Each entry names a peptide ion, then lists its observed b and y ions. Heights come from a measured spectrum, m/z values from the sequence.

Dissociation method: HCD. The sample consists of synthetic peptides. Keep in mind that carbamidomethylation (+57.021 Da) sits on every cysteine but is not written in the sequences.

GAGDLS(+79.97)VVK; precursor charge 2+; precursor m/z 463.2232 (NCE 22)
(129.066 43%) "b(2)"
(147.113 14%) "y(1)"
(186.087 6%) "b(3)"
(246.181 4%) "y(2)"
(301.114 8%) "b(4)"
(313.170 1%) "y(5)++"
(345.250 2%) "y(3)"
(370.683 1%) "y(6)++"
(399.194 11%) "y(7)++"
(434.712 14%) "y(8)++"
(512.248 10%) "y(4)"
(625.332 12%) "y(5)"
(740.359 11%) "y(6)"
(797.380 100%) "y(7)"

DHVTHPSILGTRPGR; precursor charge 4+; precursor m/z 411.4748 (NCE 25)
(253.093 17%) "b(2)"
(295.638 7%) "b(5)++"
(322.185 3%) "y(6)++"
(329.193 3%) "y(3)"
(351.877 100%) "y(10)+++"
(352.162 8%) "b(3)"
(378.727 9%) "y(7)++"
(387.680 2%) "b(7)++"
(397.563 8%) "y(11)+++"
(431.246 5%) "y(12)+++"
(435.269 16%) "y(8)++"
(453.209 9%) "b(4)"
(464.269 21%) "y(13)+++"
(478.785 38%) "y(9)++"
(527.312 52%) "y(10)++"
(590.268 10%) "b(5)"
(595.841 3%) "y(11)++"

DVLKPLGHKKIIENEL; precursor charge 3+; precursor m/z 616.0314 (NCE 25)
(132.102 33%) "y(1)"
(215.103 43%) "b(2)"
(261.145 14%) "y(2)"
(328.187 14%) "b(3)"
(375.187 10%) "y(3)"
(430.753 14%) "b(8)++"
(494.801 14%) "b(9)++"
(558.848 10%) "b(10)++"
(671.932 33%) "b(12)++"
(695.906 33%) "y(12)++"
(736.453 52%) "b(13)++"
(759.954 29%) "y(13)++"
(793.475 62%) "b(14)++"
(816.496 57%) "y(14)++"
(857.996 100%) "b(15)++"
(858.493 86%) "y(7)"
(986.588 10%) "y(8)"

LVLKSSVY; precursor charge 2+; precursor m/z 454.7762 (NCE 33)
(182.081 100%) "y(1)"
(213.160 55%) "b(2)"
(281.150 9%) "y(2)"
(326.244 5%) "b(3)"
(368.182 2%) "y(3)"
(398.234 5%) "y(7)++"
(454.339 3%) "b(4)"
(455.214 5%) "y(4)"
(541.371 6%) "b(5)"
(583.309 26%) "y(5)"
(628.403 14%) "b(6)"
(696.393 66%) "y(6)"
(727.471 7%) "b(7)"
(795.461 12%) "y(7)"

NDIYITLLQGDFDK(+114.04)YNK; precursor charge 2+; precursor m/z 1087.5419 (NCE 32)
(147.113 2%) "y(1)"
(230.077 40%) "b(2)"
(261.156 7%) "y(2)"
(343.161 100%) "b(3)"
(424.219 7%) "y(3)"
(506.225 36%) "b(4)"
(619.309 9%) "b(5)"
(666.357 23%) "y(4)"
(671.325 1%) "y(10)++"
(720.356 9%) "b(6)"
(781.384 9%) "y(5)"
(833.440 5%) "b(7)"
(928.452 16%) "y(6)"
(946.524 2%) "b(8)"
(1043.479 7%) "y(7)"
(1100.501 38%) "y(8)"
(1228.559 17%) "y(9)"
(1341.643 29%) "y(10)"
(1454.727 14%) "y(11)"
(1555.775 24%) "y(12)"
(1668.859 7%) "y(13)"
(1831.922 3%) "y(14)"

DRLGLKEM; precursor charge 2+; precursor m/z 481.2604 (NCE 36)
(150.058 28%) "y(1)"
(272.135 8%) "b(2)"
(279.101 6%) "y(2)"
(342.214 3%) "b(6)++"
(385.219 3%) "b(3)"
(406.735 100%) "b(7)++"
(423.747 14%) "y(7)++"
(442.241 11%) "b(4)"
(555.325 69%) "b(5)"
(577.301 1%) "y(5)"
(683.420 63%) "b(6)"
(690.385 2%) "y(6)"
(812.462 8%) "b(7)"

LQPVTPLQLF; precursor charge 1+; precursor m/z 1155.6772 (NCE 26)
(166.086 1%) "y(1)"
(242.150 11%) "b(2)"
(339.203 29%) "b(3)"
(407.229 6%) "y(3)"
(438.271 3%) "b(4)"
(520.313 1%) "y(4)"
(539.319 12%) "b(5)"
(617.366 100%) "y(5)"
(636.372 15%) "b(6)"
(718.413 31%) "y(6)"
(749.456 24%) "b(7)"
(877.514 14%) "b(8)"
(914.535 80%) "y(8)"
(990.598 17%) "b(9)"
(1042.593 2%) "y(9)"

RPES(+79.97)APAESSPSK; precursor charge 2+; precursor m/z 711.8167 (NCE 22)
(254.161 100%) "b(2)"
(331.198 31%) "y(3)"
(383.204 10%) "b(3)"
(418.230 11%) "y(4)"
(505.262 20%) "y(5)"
(550.202 6%) "b(4)"
(621.239 11%) "b(5)"
(802.394 26%) "y(8)"
(873.431 24%) "y(9)"
(918.372 15%) "b(8)"
(1005.404 6%) "b(9)"
(1040.430 31%) "y(10)"
(1092.436 12%) "b(10)"
(1169.472 48%) "y(11)"

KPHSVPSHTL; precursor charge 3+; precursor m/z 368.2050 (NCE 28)
(132.102 7%) "y(1)"
(182.111 3%) "b(3)++"
(225.627 15%) "b(4)++"
(226.155 21%) "b(2)"
(233.150 17%) "y(2)"
(275.161 7%) "b(5)++"
(277.650 38%) "y(5)++"
(323.687 1%) "b(6)++"
(363.214 15%) "b(3)"
(370.208 30%) "y(3)"
(435.733 2%) "b(8)++"
(439.230 28%) "y(8)++"
(450.246 38%) "b(4)"
(457.241 20%) "y(4)"
(487.756 8%) "y(9)++"
(549.314 9%) "b(5)"
(554.293 100%) "y(5)"
(653.362 3%) "y(6)"
(733.399 2%) "b(7)"
(740.394 5%) "y(7)"